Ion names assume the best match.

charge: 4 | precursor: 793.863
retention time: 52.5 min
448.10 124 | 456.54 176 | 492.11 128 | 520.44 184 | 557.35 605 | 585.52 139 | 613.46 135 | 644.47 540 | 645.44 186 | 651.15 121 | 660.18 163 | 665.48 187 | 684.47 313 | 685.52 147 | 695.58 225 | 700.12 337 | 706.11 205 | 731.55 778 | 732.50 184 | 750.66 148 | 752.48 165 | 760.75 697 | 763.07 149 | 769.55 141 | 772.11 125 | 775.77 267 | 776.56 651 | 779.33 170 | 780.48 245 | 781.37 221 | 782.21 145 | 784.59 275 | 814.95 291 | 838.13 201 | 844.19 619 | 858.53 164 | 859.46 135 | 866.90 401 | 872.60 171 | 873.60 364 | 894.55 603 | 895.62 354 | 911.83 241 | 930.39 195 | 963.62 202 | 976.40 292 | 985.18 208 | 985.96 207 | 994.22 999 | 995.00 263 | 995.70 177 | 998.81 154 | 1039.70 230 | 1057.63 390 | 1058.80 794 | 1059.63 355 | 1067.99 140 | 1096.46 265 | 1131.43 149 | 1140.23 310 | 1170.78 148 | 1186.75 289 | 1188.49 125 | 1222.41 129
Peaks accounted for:
557.35 y5
644.47 y6 +S
731.55 y7 +S
894.55 y8 +Y
1057.63 y9 +Y
994.22 y17++
613.46 b6
684.47 b7 +A
1186.75 b12
1058.80 b20++
1140.23 b21++ +Y
780.48 b8-NH3
769.55 a8
1039.70 b11 or y9-H2O
645.44 y6 isotope
685.52 b7 isotope
732.50 y7 isotope
895.62 y8 isotope
Best hit: NAVEQAALNAGM[+15.9949]PTQQEM[+15.9949]QAYYSSPVDAR
Probability correct: 0.90
PTMs: oxidation on M12 and oxidation on M18
Calculated mass: 3171.4237 Da
Backbone bonds with an ion: 8 of 28
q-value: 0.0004
Protein's organism: Butyrivibrio fibrisolvens
Neutral mass: 3171.423 Da
Order not shown by the fragments: N1-A6, L8-M12, P13-A20, P25-R29

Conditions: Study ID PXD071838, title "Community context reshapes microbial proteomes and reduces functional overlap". Cleaved with trypsin. The fragments were produced by CID. Fragment m/z values are accurate only to about 0.5.